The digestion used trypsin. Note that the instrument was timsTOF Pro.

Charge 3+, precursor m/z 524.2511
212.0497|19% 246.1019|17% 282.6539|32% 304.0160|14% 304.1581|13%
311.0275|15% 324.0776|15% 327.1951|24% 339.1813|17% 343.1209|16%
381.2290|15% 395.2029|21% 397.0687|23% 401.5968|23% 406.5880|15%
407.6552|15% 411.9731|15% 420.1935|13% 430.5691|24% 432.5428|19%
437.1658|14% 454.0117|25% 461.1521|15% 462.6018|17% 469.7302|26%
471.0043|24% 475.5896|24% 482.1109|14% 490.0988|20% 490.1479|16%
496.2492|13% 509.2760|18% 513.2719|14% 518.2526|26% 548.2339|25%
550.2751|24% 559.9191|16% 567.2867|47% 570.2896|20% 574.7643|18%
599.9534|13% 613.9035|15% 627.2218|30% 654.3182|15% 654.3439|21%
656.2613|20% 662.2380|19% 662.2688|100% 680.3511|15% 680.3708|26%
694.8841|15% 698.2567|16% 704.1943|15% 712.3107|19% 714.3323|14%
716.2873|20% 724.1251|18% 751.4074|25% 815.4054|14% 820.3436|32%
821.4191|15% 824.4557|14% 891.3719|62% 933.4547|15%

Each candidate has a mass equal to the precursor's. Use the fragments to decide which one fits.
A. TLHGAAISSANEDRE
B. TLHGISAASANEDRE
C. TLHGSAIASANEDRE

(C)
Count the b and y ions that match: 5 for A, 7 for B and 9 for C.

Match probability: 0.99
Annotation:
y5 662.2688
y8 891.3719
b6 567.2867
y7 820.3436
precursor-H2O+++ 518.2526
b7 680.3708
b8 751.4074
y4 548.2339
internal LHGS 395.2029
y6-NH3 716.2873
b5 496.2492
y2 304.1581